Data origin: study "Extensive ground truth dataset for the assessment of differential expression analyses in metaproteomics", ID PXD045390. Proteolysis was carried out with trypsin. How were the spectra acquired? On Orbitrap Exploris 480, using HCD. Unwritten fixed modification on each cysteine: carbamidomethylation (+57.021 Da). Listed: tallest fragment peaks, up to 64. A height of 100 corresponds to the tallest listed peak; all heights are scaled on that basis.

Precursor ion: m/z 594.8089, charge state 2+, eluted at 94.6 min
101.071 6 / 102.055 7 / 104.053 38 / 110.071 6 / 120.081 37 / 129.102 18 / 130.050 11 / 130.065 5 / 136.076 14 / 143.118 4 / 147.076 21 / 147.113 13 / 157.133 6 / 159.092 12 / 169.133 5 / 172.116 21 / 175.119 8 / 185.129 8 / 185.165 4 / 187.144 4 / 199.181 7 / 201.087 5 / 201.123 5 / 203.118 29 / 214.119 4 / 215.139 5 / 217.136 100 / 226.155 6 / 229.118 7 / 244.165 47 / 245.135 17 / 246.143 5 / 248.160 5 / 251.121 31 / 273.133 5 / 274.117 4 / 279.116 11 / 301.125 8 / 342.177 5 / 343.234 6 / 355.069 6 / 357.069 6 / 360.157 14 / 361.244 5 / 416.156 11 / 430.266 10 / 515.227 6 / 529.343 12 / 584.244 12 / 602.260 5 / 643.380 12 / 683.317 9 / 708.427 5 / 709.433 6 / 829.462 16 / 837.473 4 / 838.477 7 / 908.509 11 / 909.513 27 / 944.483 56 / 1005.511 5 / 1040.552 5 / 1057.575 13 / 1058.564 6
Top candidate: MLDWNVSVPK
Assignment confidence: 0.99
Modifications: none | Monoisotopic mass: 1187.6009 Da | Bond coverage: 9 of 9 | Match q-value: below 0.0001 | Precursor neutral mass: 1187.603 Da
Assignments: 217.14 = a2, 944.48 = y8, 244.17 = y2, 104.05 = imm. M, 129.10 = y1-H2O, 245.14 = b2, 829.46 = y7, 360.16 = b3, 1057.58 = y9, 147.11 = y1, 529.34 = y5, 159.09 = imm. W, 643.38 = y6, 416.16 = int(DWN), 430.27 = y4, 229.12 = int(LD), 343.23 = y3, 515.23 = int(DWNV), 226.16 = y2-H2O, 1040.55 = y9-NH3, 201.12 = int(LD-CO), 214.12 = int(NV)
Looks chimeric with: FMAEAYILTK, 2+, precursor 593.81. Ions: 248.16 = y2, 279.12 = b2, 361.24 = y3, 708.43 = y6, 837.47 = y7, 908.51 = y8